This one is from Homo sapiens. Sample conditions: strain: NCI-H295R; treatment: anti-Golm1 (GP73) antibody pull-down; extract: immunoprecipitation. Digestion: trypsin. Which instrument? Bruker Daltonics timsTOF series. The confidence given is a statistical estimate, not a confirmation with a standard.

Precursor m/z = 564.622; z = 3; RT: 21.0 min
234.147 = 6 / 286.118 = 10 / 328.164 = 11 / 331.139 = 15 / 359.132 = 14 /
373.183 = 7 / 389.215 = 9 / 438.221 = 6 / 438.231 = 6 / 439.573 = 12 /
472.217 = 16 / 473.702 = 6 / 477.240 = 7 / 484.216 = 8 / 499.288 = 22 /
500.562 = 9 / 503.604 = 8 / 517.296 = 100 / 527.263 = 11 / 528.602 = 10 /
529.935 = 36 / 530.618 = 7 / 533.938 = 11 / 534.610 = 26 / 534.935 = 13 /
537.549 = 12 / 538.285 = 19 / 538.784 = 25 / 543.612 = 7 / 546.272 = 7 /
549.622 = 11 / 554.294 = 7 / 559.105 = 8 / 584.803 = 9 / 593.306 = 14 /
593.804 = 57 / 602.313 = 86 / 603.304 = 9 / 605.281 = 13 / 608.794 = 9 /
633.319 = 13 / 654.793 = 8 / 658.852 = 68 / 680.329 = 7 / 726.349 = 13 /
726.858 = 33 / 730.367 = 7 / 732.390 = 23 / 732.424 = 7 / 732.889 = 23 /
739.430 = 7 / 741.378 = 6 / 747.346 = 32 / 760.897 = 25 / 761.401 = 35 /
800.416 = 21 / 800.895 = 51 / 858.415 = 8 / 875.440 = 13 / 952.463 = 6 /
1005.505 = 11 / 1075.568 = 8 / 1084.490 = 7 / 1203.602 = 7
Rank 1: (cam)-NGFIQSLKDDPSVSK (low, 50%); none of these (low, 50%)
Neutral mass: 1690.844 Da
Explained peaks: 517.30 y5, 602.31 y11^2, 658.85 y12^2, 593.80 y11-NH3^2, 761.40 y14^2 13C, 747.35 y7, 538.78 y10^2 13C, 760.90 y14^2, 732.89 y13^2 13C, 732.39 y13^2, 499.29 y5-H2O, 538.29 y10^2, 472.22 b4-NH3, 359.13 b3-NH3, 593.31 y11-H2O^2, 875.44 y8, 439.57 y12^3, 389.22 int(FIQ), 858.42 y8-NH3, 1075.57 y10, 680.33 b12^2, 1203.60 y11, 234.15 y2, 438.23 y8^2